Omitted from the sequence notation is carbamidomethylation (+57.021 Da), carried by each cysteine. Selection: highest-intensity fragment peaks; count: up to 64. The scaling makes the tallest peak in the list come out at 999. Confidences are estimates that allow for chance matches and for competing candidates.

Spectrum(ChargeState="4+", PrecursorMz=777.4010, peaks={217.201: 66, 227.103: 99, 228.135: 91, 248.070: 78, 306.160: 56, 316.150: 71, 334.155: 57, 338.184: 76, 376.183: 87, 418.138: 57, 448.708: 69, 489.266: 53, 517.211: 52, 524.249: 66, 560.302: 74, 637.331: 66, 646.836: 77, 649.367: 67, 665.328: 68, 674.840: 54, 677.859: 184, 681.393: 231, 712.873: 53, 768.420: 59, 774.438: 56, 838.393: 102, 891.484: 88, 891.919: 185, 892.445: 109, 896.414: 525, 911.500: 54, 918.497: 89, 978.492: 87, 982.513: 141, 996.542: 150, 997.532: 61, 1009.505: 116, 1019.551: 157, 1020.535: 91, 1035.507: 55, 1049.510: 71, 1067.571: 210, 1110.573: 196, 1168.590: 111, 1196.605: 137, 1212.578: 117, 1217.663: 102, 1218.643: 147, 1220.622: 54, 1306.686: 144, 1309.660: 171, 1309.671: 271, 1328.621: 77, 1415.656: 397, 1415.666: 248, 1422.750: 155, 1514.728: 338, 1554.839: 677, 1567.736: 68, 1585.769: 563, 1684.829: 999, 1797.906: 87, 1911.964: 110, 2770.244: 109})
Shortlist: {"KPEQVVSLDAQNIVAVSCGEAHTLALNDK": "firm"}
Modifications: only the fixed ones | Chemical formula: C132H220N38O46S | Calculated monoisotopic mass: 3105.5765 Da | Precursor mass error: -0.5 ppm | Matched intensity: 50% | Bond coverage: 18 of 28 | Source protein: HECT and RLD domain-containing E3 ubiquitin protein ligase 4 (herc4, E7F700) | Species: Danio rerio | Residues whose order the peaks leave open: K1-V6, L8-D9, G19-E20, T23-L24, N27-K29
Peaks accounted for: 227.10 is int PE; 228.14 is int QV; 248.07 is int SC; 316.15 is int SLD; 376.18 is y3; 418.14 is int CGEA; 489.27 is y4; 560.30 is y5; 646.84 is b12-NH3++; 681.39 is b6; 768.42 is b7; 774.44 is y7; 911.50 is y8; 982.51 is y9; 996.54 is b9; 1067.57 is b10; 1168.59 is y11; 1309.67 is b12; 1328.62 is y12; 1415.66 is y13; 1422.75 is b13; 1514.73 is y14; 1567.74 is y15-H2O; 1585.77 is y15; 1684.83 is y16; 1797.91 is y17; 1911.96 is y18

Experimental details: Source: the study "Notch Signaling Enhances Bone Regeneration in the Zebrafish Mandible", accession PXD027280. Organism: Danio rerio. Recorded for this sample: material: regenerating mandible tissue. Digestion: trypsin. The instrument was Q Exactive HF. Processing: isotope clusters collapsed and converted to charge 1; other peaks left as measured.